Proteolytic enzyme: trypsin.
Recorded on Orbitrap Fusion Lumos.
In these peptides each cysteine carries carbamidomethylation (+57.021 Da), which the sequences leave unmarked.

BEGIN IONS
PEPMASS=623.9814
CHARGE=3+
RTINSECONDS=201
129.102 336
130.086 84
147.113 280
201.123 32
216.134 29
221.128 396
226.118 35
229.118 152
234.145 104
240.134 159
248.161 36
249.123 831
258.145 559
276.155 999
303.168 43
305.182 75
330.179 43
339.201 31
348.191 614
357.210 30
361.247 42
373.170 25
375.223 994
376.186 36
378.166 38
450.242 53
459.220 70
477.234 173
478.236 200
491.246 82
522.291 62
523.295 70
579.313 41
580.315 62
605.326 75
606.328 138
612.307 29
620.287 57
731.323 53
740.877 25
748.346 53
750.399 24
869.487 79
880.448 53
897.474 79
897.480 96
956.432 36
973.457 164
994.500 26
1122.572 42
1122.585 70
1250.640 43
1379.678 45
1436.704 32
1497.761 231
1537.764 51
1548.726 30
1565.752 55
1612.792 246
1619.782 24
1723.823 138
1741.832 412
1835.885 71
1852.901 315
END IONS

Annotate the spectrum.
147.11 [y1], 234.15 [y2], 305.18 [y3], 491.25 [y5], 620.29 [y6], 748.35 [y7], 973.46 [y9], 1497.76 [y14], 1612.79 [y15], 1741.83 [y16], 258.15 [b2], 373.17 [b3], 897.48 [b8], 1122.59 [b10], 1250.64 [b11], 1379.68 [b12], 1436.70 [b13], 1565.75 [b14], 1723.82 [b16], 129.10 [y1-H2O], 130.09 [y1-NH3], 216.13 [y2-H2O], 731.32 [y7-NH3], 956.43 [y9-NH3], 740.88 [y14-NH3^2], 240.13 [b2-H2O], 880.45 [b8-NH3], 1548.73 [b14-NH3], 869.49 [a8], 1537.76 [a14]

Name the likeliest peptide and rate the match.
* KEDLRPSAPQQEGEASK (confident, 99%)

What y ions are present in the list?
y1, y2, y3, y5, y6, y7, y9, y14, y15 and y16.